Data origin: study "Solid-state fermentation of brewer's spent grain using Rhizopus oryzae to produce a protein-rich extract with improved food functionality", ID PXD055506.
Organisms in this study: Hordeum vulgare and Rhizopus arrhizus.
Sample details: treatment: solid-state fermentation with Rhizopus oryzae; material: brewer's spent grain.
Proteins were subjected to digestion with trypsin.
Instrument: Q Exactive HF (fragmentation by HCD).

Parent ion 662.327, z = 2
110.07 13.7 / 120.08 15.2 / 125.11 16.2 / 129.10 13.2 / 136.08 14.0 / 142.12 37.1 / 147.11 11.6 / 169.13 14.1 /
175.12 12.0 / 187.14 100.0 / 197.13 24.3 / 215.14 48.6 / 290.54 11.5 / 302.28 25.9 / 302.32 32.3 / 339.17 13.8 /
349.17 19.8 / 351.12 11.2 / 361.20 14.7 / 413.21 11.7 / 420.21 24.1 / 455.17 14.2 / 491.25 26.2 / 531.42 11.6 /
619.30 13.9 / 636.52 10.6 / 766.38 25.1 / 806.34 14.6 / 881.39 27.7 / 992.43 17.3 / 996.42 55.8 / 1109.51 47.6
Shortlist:
- LTLDDFQAASDK [99%]
Modified residues: none | Theoretical neutral mass: 1322.6354 Da | Explained intensity: 60% | Observed mass: 1322.639 Da | Residues whose order the peaks leave open: L1-T2, S10-D11
What each peak is: Imm-F = 120.08 | y1-18 = 129.10 | y1 = 147.11 | a2 = 187.14 | b2-18 = 197.13 | b2 = 215.14 | y3 = 349.17 | y4 = 420.21 | y5 = 491.25 | y6 = 619.30 | y7 = 766.38 | y8 = 881.39 | y9 = 996.42 | y10 = 1109.51